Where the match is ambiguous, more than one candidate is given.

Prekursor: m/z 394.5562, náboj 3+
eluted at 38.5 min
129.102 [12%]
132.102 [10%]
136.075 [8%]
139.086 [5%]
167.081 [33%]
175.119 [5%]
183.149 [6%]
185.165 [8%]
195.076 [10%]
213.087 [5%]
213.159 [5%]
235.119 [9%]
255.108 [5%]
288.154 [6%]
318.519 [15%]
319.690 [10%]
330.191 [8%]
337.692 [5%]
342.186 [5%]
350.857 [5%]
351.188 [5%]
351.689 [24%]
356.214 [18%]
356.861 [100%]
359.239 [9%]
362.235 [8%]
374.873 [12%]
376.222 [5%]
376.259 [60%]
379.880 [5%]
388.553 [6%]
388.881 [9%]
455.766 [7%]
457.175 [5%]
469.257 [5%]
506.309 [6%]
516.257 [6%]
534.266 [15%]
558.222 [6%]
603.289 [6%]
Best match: DRFRTFARL
Est. probability: 90%
Other possibilities: none
PTMs: none | Chemical formula: C53H84N18O13 | Calculated mass: 1180.6465 Da | Error: +0.2 ppm | Explained intensity: 15% | Bonds covered: 6 of 8 | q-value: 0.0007 | Taxon: Homo sapiens | Order taken from the database: F3-R4, A7-R8
Fragment annotation:
129.102 [12%] = ?
132.102 [10%] = y1
136.075 [8%] = ?
139.086 [5%] = ?
167.081 [33%] = ?
175.119 [5%] = ?
183.149 [6%] = ?
185.165 [8%] = ?
195.076 [10%] = ?
213.087 [5%] = ?
213.159 [5%] = ?
235.119 [9%] = ?
255.108 [5%] = b2-NH3
288.154 [6%] = b4++
318.519 [15%] = ?
319.690 [10%] = ?
330.191 [8%] = ?
337.692 [5%] = ?
342.186 [5%] = ?
350.857 [5%] = ?
351.188 [5%] = ?
351.689 [24%] = ?
356.214 [18%] = y8+++
356.861 [100%] = ?
359.239 [9%] = y3
362.235 [8%] = ?
374.873 [12%] = ?
376.222 [5%] = ?
376.259 [60%] = ?
379.880 [5%] = ?
388.553 [6%] = precursor-H2O+++
388.881 [9%] = precursor-NH3+++
455.766 [7%] = y7++
457.175 [5%] = ?
469.257 [5%] = ?
506.309 [6%] = y4
516.257 [6%] = ?
534.266 [15%] = ?
558.222 [6%] = ?
603.289 [6%] = ?

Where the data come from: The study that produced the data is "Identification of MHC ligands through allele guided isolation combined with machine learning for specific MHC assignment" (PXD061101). Sample origin: Homo sapiens. Sample details: strain: LP-1; material: cell line MHC class I immunopeptides; extract: 50% acetonitrile C18 elution. No enzymatic digestion preceded the measurement of these peptides. Instrument = Q Exactive; fragmentation = HCD.